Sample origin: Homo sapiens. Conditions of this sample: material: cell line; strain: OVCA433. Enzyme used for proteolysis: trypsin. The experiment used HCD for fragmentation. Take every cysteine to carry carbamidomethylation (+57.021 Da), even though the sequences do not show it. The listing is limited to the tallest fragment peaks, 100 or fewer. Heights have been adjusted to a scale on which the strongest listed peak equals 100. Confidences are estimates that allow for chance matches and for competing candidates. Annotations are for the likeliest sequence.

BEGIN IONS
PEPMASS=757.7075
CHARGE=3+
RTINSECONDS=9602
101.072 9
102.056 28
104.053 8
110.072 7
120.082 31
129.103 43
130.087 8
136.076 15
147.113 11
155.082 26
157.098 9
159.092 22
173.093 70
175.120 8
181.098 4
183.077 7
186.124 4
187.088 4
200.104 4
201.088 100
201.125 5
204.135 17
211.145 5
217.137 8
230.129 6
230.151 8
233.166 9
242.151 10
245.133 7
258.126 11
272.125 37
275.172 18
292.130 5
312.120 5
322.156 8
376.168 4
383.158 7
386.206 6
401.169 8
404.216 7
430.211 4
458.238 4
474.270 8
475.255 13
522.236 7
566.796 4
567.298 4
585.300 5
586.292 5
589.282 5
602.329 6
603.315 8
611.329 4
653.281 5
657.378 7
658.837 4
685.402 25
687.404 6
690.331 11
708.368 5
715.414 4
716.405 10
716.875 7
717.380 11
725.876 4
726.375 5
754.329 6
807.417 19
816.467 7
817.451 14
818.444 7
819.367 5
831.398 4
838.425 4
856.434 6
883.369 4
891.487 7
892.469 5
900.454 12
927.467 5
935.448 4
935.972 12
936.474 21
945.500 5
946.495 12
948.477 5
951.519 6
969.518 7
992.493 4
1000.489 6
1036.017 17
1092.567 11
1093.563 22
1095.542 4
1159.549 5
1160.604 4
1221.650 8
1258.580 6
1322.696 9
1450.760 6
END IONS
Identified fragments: y1 +K (147.113), y2 +G (204.135), y3 +A (275.172), y4 +Q(deam) (404.216), y5 +A (475.255), y6 +Q (603.315), y7 +L (716.405), y8 +T (817.451), y9 +E (946.495), y10 +F (1093.563), y11 +K (1221.650), y11++ (611.329), y12 +T (1322.696), y13 +Q (1450.760), y13++ (725.876), y14++ +Y (807.417), y15++ +W (900.454), y16++ +A (935.972), y17++ +E (1000.489), y18++ +A (1036.017), b2 +AE (201.088), b3 +A (272.125), b4 +E (401.169), y1-H2O (129.103), y1-NH3 (130.087), y2-H2O (186.124), y4-H2O (386.206), y6-NH3 (586.292), y11-H2O++ (602.329), y13-H2O++ (716.875), y13-NH3++ (717.380), y16-NH3++ (927.467), b2-H2O (183.077), b4-H2O (383.158), a2 (173.093), internal QA (200.104), internal AW-CO (230.129), internal TK (230.151), internal LQ (242.151), internal AW (258.126), internal YQ (292.130), immonium Q (101.072), immonium E (102.056), immonium F (120.082), immonium Y (136.076), immonium W (159.092), y13++ M+1 (726.375), y16++ M+1 (936.474)
Candidates, best first:
1. AEAEAWYQTKFETLQAQ(deam)AGK, probability 98%
Formula: C102H151N25O34 | Precursor error: +6.7 ppm | Share of listed intensity explained: 68% | Bond coverage: 18 of 19 | Protein match: Keratin, type II cytoskeletal 7 (KRT7, P08729) | Protein positions: 277-296 | Organism: Homo sapiens | Neutral mass: 2270.101 Da | Order not fixed by the main ion series: A1-E2